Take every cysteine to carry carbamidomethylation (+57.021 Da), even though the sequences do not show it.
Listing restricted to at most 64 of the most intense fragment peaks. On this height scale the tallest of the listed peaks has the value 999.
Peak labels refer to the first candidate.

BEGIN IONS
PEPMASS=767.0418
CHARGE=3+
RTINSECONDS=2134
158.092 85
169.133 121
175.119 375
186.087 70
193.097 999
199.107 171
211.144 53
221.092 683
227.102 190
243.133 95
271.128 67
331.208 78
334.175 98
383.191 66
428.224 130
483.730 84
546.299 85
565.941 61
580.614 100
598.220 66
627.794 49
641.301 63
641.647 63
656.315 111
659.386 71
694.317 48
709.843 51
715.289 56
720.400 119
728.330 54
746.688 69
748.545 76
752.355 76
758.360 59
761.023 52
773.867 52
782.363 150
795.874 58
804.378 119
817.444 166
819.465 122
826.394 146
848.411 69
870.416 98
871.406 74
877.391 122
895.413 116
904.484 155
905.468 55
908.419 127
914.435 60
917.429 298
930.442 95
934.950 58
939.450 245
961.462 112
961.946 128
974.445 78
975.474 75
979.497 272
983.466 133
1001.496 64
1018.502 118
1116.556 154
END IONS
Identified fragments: 175.119 -> y1 +R; 331.208 -> y3 +GV; 546.299 -> y5 +TN; 659.386 -> y6 +L; 817.444 -> y8 +GT; 904.484 -> y9 +S; 934.950 -> y17^2; 983.466 -> y18^2 +P; 221.092 -> b2 +GY; 334.175 -> b3 +L; 598.220 -> b5 +PE(+37.96); 158.092 -> y1-17; 428.224 -> y4-17; 1001.496 -> y10-17; 877.391 -> b8-18; 193.097 -> a2; 211.144 -> int LP
Ranking:
1) GYLPEPVTVTWNSGTLTNGVR, carrying a potassium ion in place of a proton (+37.956 Da) at an undetermined site (90%)
Measured neutral mass: 2298.104 Da

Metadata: The sample was taken from Plasmodium falciparum 3D7. The sample: material: asexual blood-stage parasites (saponin-isolated); genotype: PfCullin-2-cDDHA knock-in (HA-tagged); treatment: bait PfCullin-2-HA; extract: anti-HA immunoprecipitate. Proteins were cut into peptides with trypsin. Note that the data were acquired on Q Exactive HF with HCD fragmentation.